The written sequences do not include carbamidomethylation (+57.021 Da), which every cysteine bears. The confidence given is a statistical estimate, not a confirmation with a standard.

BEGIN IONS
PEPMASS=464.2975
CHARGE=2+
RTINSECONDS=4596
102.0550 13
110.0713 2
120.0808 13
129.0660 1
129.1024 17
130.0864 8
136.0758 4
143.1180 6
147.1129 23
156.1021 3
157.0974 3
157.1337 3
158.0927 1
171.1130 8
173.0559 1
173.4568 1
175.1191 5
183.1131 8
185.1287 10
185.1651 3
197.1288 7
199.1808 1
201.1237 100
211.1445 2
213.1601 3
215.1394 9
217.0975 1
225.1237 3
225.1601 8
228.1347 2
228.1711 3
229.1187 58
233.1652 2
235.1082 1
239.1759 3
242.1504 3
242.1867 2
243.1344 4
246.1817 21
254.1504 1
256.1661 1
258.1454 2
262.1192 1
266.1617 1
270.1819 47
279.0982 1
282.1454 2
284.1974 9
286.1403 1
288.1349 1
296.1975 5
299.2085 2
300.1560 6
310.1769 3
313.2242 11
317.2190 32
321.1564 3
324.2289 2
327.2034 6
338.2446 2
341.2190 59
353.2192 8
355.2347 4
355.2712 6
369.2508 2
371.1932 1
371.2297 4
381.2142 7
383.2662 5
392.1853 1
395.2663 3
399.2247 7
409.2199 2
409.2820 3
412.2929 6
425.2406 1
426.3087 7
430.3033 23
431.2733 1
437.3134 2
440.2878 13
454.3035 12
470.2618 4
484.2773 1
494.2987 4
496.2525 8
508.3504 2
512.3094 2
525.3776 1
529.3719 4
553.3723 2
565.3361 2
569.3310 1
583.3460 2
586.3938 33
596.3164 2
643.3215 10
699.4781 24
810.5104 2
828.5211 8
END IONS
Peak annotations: {"y1": 147.11, "y2": 246.18, "y3": 317.22, "y4": 430.30, "y5": 529.37, "y6": 586.39, "y7": 699.48, "y8": 828.52, "b2": 229.12, "b4": 399.22, "y1-H2O": 129.10, "y1-NH3": 130.09, "y2-H2O": 228.17, "y3-H2O": 299.21, "y4-H2O": 412.29, "y8-H2O": 810.51, "b4-H2O": 381.21, "a2": 201.12, "a4": 371.23, "int IG-CO": 143.12, "int GV": 157.10, "int IA-CO": 157.13, "int IG": 171.11, "int IA": 185.13, "int VI-CO": 185.17, "int VI": 213.16, "int EI-CO": 215.14, "int EI-H2O": 225.12, "int EI": 243.13, "int IGV": 270.18, "int EIG-H2O": 282.15, "int VIA": 284.20, "int EIG": 300.16, "int GVIA": 341.22, "int IGVI": 383.27, "immonium E": 102.06}
Best hit: VEIGVIAVK (almost certain)
Modifications: none; Elemental formula: C43H78N10O12; Calculated monoisotopic mass: 926.5801 Da; Explained intensity: 72%; Bonds covered: 8 of 8; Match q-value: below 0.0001; Protein match: Putative endoribonuclease L-PSP (HMPREF0397_1224, D5RDD9); Position in protein: 120-128; Protein's organism: Fusobacterium nucleatum

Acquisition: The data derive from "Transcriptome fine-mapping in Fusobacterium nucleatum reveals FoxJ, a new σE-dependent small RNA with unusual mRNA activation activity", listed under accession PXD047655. Origin (species): Fusobacterium nucleatum subsp. nucleatum ATCC 23726. Experimental condition: strain: ATCC 23726; material: cells; genome: NZ_CP028109.1. Digestion of the proteins employed trypsin. Acquisition: HCD on Orbitrap Fusion.